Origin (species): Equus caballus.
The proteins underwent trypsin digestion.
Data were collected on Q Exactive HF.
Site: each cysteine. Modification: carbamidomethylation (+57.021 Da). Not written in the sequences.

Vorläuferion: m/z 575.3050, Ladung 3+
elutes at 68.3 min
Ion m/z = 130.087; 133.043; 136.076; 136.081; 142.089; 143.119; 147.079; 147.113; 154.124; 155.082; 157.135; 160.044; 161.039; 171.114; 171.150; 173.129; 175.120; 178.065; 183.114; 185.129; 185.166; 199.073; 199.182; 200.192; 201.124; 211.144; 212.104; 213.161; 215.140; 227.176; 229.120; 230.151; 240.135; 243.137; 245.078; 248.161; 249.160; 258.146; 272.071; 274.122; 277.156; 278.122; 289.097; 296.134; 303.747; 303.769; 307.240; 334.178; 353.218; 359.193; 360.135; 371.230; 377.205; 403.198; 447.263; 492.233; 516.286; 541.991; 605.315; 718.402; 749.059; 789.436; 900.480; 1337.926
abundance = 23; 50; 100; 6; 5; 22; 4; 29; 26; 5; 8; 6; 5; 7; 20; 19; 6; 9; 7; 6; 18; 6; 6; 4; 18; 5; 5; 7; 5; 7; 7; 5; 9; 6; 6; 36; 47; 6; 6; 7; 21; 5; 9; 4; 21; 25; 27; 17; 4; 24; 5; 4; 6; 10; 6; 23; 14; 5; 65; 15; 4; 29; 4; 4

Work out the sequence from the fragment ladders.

Precursor m/z = 575.3050, charge = 3+, neutral mass = 1722.893 Da.

y series, reading in from the C-terminus, initial value water plus a proton (19.018):
y1 147.113: +128.095 = K
y2 248.161: +101.048 = T
y3 377.205: +129.044 = E
y4 492.233: +115.028 = D
y5 605.315: +113.082 = L/I
y6 718.402: +113.087 = L/I
y7 789.436: +71.034 = A
The last y ion falls 934.46 short of MH+, which corresponds to a gap that this step does not resolve

b ladder as read from the N-terminus, with a proton (1.007) as the base:
b2 277.156: +276.149 = maybe L/I + Y; order not shown
b3 334.178: +57.022 = G
b4 447.263: +113.085 = L/I

Given the precursor mass, the b ion at 447.263 and the y ion at 789.436 break bonds that are 488.21 apart: a gap that this step does not resolve

So far the sequence reads (276.149 Da)GL(488.21 Da)ALLDETK, with masses in place of the unread parts. I and L are not distinguished.

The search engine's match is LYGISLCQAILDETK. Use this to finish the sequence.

276.149: LY, 276.147 by calculation
488.21: SLC(+57.02)Q, 488.205 by calculation
The whole peptide comes to 1722.886 Da, against 1722.893 measured.

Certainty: very strong
Fragment assignments:
147.113 y1
248.161 y2
377.205 y3
492.233 y4
605.315 y5
718.402 y6
789.436 y7
277.156 b2
334.178 b3
447.263 b4
130.087 y1-NH3
230.151 y2-H2O
359.193 y3-H2O
900.480 y8-NH3
516.286 b5-H2O
249.160 a2
143.119 GI-CO internal
157.135 AI-CO internal
171.114 GI internal
173.129 IS-CO internal
183.114 IS-H2O internal
185.129 AI internal
199.182 IL-CO internal
201.124 IS internal
227.176 IL internal
229.120 LD internal
240.135 GIS-H2O internal
245.078 DE internal
258.146 GIS internal
274.122 LC internal
289.097 CQ internal
360.135 CQA internal
371.230 GISL internal
133.043 imm C(cam)
136.076 imm Y